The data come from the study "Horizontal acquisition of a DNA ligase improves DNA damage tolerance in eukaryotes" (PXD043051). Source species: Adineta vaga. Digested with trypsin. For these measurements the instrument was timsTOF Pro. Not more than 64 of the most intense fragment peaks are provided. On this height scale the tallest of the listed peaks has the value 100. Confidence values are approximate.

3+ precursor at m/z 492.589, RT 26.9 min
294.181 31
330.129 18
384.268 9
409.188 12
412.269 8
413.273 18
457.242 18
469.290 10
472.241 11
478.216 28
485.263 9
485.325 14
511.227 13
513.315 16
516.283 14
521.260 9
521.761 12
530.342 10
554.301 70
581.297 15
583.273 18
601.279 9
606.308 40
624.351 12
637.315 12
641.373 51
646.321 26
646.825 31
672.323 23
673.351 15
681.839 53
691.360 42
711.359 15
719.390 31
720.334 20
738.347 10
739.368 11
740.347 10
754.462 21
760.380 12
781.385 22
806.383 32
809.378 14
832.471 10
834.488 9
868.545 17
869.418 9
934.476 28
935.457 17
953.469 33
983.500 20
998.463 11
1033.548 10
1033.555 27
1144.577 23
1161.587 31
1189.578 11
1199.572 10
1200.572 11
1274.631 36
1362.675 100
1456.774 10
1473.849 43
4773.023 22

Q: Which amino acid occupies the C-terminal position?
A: K = lysine.

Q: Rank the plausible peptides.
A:
1. LAEEVKDHPYFK | near certain

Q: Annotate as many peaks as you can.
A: 294.181 = y2, 330.129 = int. AEE, 457.242 = y3, 472.241 = int. EVKD, 554.301 = y4, 583.273 = b10-NH3^2+, 637.315 = y10-H2O^2+, 646.321 = y10^2+, 646.825 = y10^2+ 13C, 681.839 = y11^2+, 691.360 = y5, 806.383 = y6, 934.476 = y7, 1033.548 = y8, 1144.577 = y9-H2O, 1362.675 = y11

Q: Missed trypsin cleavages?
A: 1, located after K6.

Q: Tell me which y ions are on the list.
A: y2, y3, y4, y5, y6, y7, y8, y10 and y11.

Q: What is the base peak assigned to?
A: The peak at m/z 1362.675 belongs to y11, i.e. the last 11 residues (AEEVKDHPYFK), charge 1+.